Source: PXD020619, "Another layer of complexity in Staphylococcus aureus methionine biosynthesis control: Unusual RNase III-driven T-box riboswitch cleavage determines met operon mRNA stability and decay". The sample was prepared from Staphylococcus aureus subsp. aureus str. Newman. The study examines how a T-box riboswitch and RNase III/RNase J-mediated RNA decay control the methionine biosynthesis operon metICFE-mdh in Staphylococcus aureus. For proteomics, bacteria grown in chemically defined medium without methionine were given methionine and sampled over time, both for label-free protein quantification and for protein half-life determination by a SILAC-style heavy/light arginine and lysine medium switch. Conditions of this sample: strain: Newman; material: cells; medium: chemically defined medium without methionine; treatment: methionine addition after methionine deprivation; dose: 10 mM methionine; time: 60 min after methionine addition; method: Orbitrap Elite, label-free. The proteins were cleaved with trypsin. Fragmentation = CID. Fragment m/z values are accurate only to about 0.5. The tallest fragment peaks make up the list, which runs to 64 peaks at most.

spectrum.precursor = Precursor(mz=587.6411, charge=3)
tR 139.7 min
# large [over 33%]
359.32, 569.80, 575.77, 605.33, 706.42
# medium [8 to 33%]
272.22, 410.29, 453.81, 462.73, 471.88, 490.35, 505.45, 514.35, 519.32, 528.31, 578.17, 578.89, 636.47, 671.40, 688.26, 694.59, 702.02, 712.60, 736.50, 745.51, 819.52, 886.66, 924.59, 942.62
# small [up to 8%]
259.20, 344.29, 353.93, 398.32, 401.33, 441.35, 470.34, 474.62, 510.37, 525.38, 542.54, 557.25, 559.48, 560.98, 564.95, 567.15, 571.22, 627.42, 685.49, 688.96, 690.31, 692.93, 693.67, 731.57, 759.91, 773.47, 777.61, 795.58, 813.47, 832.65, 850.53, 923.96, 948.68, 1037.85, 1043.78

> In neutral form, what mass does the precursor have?
1759.901 Da, i.e. (m/z − 1.00728) × 3.

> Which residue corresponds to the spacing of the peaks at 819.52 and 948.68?
The difference is 129.16, which corresponds to glutamate (E), residue mass 129.04.

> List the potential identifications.
ELKDLLTEITDMSPR (confident)

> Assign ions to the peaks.
272.22 = y2, 359.32 = y3, 410.29 = y7^2, 471.88 = b8^2, 490.35 = y4, 519.32 = b9-18^2, 525.38 = y9^2, 528.31 = b9^2, 578.89 = b10^2, 605.33 = y5, 636.47 = b11^2, 694.59 = b6-18, 702.02 = b12^2, 706.42 = y6, 712.60 = b6, 736.50 = b13-18^2, 745.51 = b13^2, 759.91 = y13^2, 795.58 = b7-18, 813.47 = b7, 819.52 = y7, 924.59 = b8-18, 942.62 = b8, 948.68 = y8

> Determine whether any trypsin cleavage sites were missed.
1, namely after K3.

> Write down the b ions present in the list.
b6, b7, b8, b9, b10, b11, b12 and b13.

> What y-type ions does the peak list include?
y2, y3, y4, y5, y6, y7, y8, y9 and y13.